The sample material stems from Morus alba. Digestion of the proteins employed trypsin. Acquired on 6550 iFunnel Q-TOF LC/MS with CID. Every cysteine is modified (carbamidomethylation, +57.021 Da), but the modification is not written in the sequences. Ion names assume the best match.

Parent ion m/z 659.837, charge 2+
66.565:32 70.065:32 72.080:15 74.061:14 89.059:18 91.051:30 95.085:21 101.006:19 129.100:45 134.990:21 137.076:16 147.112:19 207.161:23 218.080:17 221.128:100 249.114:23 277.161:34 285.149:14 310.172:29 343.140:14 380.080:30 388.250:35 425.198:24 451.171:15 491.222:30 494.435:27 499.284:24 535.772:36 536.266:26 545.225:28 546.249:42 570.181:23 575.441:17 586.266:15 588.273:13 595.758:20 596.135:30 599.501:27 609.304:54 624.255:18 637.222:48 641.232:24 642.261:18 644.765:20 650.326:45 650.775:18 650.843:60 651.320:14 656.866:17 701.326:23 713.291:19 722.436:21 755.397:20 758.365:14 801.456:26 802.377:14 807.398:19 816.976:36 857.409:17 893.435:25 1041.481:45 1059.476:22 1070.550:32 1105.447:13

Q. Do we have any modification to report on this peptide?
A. None to report.

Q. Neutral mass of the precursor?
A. It is 1317.659 Da, since (m/z − 1.00728) × 2 gives that value.

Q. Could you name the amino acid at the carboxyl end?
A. Lysine, i.e. K.

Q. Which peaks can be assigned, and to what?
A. 147.112 [y1]; 388.250 [y4]; 755.397 [y7]; 1070.550 [y10]; 535.772 [y10++]; 609.304 [y11++]; 701.326 [b6]; 802.377 [b7]; 1059.476 [b10]; 129.100 [y1-H2O]; 499.284 [y5-H2O]; 546.249 [b5-H2O]; 1041.481 [b10-H2O]; 74.061 [a1]; 221.128 [a2]; 650.843 [precursor-H2O++]; 651.320 [precursor-NH3++]

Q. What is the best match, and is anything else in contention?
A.
1. TFSDLHTEAGLK - high, 99%

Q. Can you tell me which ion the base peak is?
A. The peak at m/z 221.128 is the ion a2, which here means the first 2 residues (TF), charge 1+, minus CO.